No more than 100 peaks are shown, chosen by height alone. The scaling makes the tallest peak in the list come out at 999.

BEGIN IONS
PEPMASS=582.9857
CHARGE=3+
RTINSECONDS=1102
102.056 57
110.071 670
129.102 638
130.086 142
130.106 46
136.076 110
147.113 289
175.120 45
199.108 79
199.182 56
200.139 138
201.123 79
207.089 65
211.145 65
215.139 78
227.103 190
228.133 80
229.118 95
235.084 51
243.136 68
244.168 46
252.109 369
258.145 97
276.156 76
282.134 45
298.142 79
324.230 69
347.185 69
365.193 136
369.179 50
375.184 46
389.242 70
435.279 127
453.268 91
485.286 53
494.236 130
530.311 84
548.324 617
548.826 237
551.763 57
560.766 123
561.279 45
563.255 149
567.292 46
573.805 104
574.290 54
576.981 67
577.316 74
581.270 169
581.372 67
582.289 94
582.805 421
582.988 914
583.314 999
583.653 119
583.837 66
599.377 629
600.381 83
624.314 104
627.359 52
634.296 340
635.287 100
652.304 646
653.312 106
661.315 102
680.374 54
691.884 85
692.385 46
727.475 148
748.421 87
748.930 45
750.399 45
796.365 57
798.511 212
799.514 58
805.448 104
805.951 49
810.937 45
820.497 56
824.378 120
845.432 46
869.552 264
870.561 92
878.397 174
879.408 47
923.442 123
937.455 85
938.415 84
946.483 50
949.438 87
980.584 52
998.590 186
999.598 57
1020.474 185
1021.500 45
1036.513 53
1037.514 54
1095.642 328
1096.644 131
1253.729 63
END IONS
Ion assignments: 102.056 imm E, 110.071 imm H, 129.102 y1-H2O, 130.086 y1-NH3, 130.106 y1-H2O 13C, 147.113 y1, 199.108 internal-PE-CO, 200.139 internal-AK, 211.145 internal-PL, 215.139 internal-IE-CO, 227.103 internal-PE, 228.133 internal-NI, 235.084 b2-NH3, 243.136 internal-IE, 252.109 b2, 258.145 y2-H2O, 276.156 y2, 282.134 b5-H2O++, 298.142 internal-APE, 324.230 internal-PLL, 347.185 b3-H2O, 365.193 b3, 369.179 internal-APEA, 375.184 b7++, 389.242 y3, 435.279 y8++, 494.236 b4, 548.324 y10++, 548.826 y10++ 13C, 563.255 b5-H2O, 576.981 p-H2O+++, 577.316 p-H2O+++ 13C, 581.270 b5, 581.372 y5-H2O, 582.988 p+++, 599.377 y5, 600.381 y5 13C, 624.314 a6, 627.359 y12++, 634.296 b6-H2O, 635.287 b6-NH3, 652.304 b6, 653.312 b6 13C, 691.884 y13++, 692.385 y13++ 13C, 727.475 y6, 748.421 y14++, 798.511 y7, 799.514 y7 13C, 805.448 y15++, 805.951 y15++ 13C, 869.552 y8, 870.561 y8 13C, 878.397 b8, 879.408 b8 13C, 949.438 b9, 980.584 y9-H2O, 998.590 y9, 999.598 y9 13C, 1020.474 b10, 1095.642 y10, 1096.644 y10 13C, 1253.729 y12
Rank 1: HNIESAPEAAKPLLEK, probability 99%
Precursor mass error: +2.3 ppm | Matched intensity: 73% | Bonds covered: 14 of 15 | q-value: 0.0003 | Protein match: Carboxymuconolactone decarboxylase (Celly_0373, F0RI82) | Position in protein: 7-22 | Protein's organism: Cellulophaga lytica | Specificity: one end was not made by the enzyme

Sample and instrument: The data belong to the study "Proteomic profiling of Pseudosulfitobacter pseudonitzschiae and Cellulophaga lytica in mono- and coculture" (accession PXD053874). The study covers Cellulophaga lytica and Pseudosulfitobacter pseudonitzschiae. Conditions of this sample: material: cells from agar colonies; medium: RMAR agar (1.2% agar). The peptides result from digestion with trypsin. Acquired on Orbitrap Exploris 480 with HCD.